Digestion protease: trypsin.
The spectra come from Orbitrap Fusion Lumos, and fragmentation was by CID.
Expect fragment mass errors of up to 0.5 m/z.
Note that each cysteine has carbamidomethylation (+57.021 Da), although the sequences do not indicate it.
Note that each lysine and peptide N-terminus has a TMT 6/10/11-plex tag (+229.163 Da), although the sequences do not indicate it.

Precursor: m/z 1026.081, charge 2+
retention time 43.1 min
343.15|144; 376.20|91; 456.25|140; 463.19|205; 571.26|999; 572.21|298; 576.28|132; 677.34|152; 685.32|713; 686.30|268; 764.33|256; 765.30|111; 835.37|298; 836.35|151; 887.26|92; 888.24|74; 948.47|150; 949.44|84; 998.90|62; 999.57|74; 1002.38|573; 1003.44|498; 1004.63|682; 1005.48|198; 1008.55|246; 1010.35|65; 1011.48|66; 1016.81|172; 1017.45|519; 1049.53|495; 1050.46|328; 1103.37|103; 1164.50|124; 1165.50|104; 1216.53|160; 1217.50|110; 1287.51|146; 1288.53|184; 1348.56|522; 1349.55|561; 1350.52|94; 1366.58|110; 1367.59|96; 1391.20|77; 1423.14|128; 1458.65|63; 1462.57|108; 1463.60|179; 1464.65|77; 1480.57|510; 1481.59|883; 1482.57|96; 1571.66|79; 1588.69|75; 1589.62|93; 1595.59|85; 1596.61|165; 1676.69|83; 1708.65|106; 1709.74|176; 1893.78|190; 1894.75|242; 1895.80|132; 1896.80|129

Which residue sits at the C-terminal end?
Residue: lysine (K).

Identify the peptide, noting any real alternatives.
LLDNW(ox)DTLASTLSK (fairly confident)

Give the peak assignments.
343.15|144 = b1; 376.20|91 = y1; 456.25|140 = b2; 463.19|205 = y2; 571.26|999 = b3; 572.21|298 = b3 iso1; 576.28|132 = y3; 677.34|152 = y4; 685.32|713 = b4; 686.30|268 = b4 iso1; 764.33|256 = y5; 765.30|111 = y5 iso1; 835.37|298 = y6; 836.35|151 = y6 iso1; 887.26|92 = b5; 888.24|74 = n/a; 948.47|150 = y7; 949.44|84 = y7 iso1; 998.90|62 = n/a; 999.57|74 = n/a; 1002.38|573 = b6; 1003.44|498 = n/a; 1004.63|682 = n/a; 1005.48|198 = n/a; 1008.55|246 = n/a; 1010.35|65 = n/a; 1011.48|66 = n/a; 1016.81|172 = n/a; 1017.45|519 = precursor-H2O²⁺; 1049.53|495 = y8; 1050.46|328 = y8 iso1; 1103.37|103 = b7; 1164.50|124 = y9; 1165.50|104 = y9 iso1; 1216.53|160 = b8; 1217.50|110 = b8 iso1; 1287.51|146 = b9; 1288.53|184 = n/a; 1348.56|522 = n/a; 1349.55|561 = n/a; 1350.52|94 = n/a; 1366.58|110 = y10; 1367.59|96 = y10 iso1; 1391.20|77 = n/a; 1423.14|128 = n/a; 1458.65|63 = b11-NH3; 1462.57|108 = y11-H2O; 1463.60|179 = y11-NH3; 1464.65|77 = y11-NH3 iso1; 1480.57|510 = y11; 1481.59|883 = n/a; 1482.57|96 = n/a; 1571.66|79 = b12-NH3; 1588.69|75 = b12; 1589.62|93 = n/a; 1595.59|85 = y12; 1596.61|165 = n/a; 1676.69|83 = n/a; 1708.65|106 = y13; 1709.74|176 = n/a; 1893.78|190 = n/a; 1894.75|242 = n/a; 1895.80|132 = n/a; 1896.80|129 = n/a

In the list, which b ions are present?
b1, b2, b3, b4, b5, b6, b7, b8, b9 and b12.